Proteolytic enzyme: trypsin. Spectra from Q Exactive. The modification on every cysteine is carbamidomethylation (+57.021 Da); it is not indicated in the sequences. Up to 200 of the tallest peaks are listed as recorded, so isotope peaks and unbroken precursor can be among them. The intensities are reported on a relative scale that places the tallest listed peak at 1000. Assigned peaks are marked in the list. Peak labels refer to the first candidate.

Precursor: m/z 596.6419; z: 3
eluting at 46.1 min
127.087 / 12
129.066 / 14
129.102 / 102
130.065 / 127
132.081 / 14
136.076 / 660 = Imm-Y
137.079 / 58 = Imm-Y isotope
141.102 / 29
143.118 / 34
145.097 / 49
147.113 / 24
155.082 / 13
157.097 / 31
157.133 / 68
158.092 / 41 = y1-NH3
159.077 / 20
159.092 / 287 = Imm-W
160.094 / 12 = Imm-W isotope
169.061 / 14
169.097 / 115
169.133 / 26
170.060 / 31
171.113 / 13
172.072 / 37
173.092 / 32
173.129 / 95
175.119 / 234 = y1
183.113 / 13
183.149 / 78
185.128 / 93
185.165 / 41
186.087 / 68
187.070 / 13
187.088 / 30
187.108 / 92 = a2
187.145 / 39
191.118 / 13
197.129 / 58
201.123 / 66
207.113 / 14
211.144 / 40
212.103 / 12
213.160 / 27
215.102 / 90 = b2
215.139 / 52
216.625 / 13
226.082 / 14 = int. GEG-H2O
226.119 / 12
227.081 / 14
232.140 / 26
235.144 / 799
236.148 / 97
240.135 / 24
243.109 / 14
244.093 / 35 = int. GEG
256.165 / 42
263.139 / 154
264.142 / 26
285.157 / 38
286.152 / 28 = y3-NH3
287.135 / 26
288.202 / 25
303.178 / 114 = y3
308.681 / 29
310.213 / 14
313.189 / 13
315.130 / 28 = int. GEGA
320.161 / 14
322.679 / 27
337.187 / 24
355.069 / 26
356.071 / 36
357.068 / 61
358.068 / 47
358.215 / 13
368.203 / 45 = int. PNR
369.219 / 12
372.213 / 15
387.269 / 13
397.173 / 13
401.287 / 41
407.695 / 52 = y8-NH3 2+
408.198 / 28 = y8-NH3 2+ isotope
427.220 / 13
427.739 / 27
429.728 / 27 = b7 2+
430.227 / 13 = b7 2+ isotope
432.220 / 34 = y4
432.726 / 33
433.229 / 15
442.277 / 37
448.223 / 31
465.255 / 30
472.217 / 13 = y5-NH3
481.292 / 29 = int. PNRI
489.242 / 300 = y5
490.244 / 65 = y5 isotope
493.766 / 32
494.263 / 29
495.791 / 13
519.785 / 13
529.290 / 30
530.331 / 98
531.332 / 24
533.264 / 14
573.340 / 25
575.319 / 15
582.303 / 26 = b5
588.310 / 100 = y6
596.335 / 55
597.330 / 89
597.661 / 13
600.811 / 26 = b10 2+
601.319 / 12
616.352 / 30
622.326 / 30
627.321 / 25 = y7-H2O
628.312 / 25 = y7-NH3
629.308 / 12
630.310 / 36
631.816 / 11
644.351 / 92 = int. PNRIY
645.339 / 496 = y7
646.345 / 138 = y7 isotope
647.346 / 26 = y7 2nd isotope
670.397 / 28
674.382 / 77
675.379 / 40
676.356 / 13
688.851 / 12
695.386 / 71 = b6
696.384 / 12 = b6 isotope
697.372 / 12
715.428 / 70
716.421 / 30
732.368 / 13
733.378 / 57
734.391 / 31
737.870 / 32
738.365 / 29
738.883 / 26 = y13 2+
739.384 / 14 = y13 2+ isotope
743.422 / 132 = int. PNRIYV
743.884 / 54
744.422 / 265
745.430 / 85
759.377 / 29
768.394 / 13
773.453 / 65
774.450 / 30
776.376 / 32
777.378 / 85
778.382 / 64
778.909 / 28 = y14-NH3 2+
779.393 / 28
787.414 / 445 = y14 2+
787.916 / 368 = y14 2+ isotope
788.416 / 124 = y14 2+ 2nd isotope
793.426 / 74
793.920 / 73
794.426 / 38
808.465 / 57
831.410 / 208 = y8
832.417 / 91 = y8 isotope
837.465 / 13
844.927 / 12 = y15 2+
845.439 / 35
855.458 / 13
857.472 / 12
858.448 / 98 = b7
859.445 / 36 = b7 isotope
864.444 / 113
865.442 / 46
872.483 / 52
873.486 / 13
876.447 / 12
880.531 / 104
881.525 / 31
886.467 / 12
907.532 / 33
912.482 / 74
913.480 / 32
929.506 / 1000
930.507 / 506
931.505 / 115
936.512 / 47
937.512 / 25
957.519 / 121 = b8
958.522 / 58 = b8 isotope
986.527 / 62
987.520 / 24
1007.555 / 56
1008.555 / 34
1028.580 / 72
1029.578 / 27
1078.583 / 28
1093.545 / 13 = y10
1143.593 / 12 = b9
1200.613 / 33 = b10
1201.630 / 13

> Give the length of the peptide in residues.
Residue count: 16.

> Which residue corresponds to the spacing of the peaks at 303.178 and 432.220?
The gap comes to 129.042. The residue that fits is glutamate (E), residue mass 129.043.

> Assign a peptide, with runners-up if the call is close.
{"VDPNRIYVWGVGEGAR": 0.99}
Another precursor seems to contribute: YVGQVDELLR (2+), giving 263.139 -> b2 | 288.202 -> y2 | 320.161 -> b3 | 401.287 -> y3 | 530.331 -> y4 | 744.422 -> y6 | 872.483 -> y7 | 929.506 -> y8 | 1028.580 -> y9